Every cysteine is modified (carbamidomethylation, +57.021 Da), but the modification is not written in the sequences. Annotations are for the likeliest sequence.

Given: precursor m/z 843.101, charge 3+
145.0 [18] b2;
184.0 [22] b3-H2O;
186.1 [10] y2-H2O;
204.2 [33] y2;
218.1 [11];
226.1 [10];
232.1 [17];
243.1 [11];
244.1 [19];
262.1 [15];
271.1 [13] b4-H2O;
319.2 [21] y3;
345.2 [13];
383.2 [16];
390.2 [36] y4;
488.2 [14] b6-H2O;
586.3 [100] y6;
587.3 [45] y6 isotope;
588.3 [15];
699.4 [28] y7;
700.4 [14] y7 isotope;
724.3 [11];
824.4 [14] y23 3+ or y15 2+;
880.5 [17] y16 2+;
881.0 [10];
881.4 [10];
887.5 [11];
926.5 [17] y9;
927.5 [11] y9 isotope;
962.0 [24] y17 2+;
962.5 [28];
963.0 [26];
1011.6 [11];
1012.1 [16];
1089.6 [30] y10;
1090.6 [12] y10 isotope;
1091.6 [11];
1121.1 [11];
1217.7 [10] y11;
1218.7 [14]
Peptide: GSGSGCVYLQTSLKYNILPVADGK
Est. probability: 99%
Other possibilities: nothing close
Elemental formula: C111H179N29O36S
Bonds covered: 11 of 23
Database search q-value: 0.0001
Organism: Mus musculus
Order taken from the database: G1-S2, G3-V7, L9-L13, N16-I17, P19-V20, G23-K24

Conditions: Sample organism: Mus musculus. Proteolysis: trypsin. Fragment m/z values are accurate only to about 0.5.